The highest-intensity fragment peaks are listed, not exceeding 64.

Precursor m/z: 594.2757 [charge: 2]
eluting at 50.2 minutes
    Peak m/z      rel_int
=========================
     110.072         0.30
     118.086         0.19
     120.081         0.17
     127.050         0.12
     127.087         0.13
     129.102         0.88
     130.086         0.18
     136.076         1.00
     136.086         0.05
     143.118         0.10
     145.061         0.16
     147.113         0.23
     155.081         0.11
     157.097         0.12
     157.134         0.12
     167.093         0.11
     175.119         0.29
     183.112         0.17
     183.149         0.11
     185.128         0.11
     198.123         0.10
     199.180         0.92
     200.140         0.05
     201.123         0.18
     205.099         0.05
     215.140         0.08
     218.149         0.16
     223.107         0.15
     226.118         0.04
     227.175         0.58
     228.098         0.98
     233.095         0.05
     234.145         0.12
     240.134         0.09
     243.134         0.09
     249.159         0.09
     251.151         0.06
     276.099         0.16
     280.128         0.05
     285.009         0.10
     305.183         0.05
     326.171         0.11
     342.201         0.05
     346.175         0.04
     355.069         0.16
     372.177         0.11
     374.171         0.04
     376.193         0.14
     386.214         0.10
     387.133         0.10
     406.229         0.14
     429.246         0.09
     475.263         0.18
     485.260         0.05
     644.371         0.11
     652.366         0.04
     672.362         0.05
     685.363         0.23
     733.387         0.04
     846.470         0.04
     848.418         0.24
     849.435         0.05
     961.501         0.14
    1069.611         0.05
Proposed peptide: [+57.0215]-DMTMFVTASK 30%
Neutral mass: 1186.537 Da
Peak assignments: y1-H2O at 129.10, y1 at 147.11, y1-NH3 at 130.09, imm. F at 120.08, a2 at 276.10, a1 at 145.06, y4 at 406.23, y2 at 234.15, b3-H2O at 387.13, y3 at 305.18, y6 at 652.37

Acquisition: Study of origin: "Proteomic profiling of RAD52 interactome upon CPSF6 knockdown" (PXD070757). The sample comes from Homo sapiens. Cells lysed in HEPES/Triton buffer, anti-FLAG M2 agarose immunoprecipitation, SDS elution, short SDS-PAGE run, in-gel trypsin digestion, nanoLC-MS/MS on Q Exactive. Experimental condition: strain: HEK293T; material: cells; genotype: control shRNA; treatment: RAD52-FLAG bait; extract: anti-FLAG immunoprecipitation. The peptides result from digestion with trypsin. Peptides were fragmented with HCD and the spectra were recorded on Q Exactive.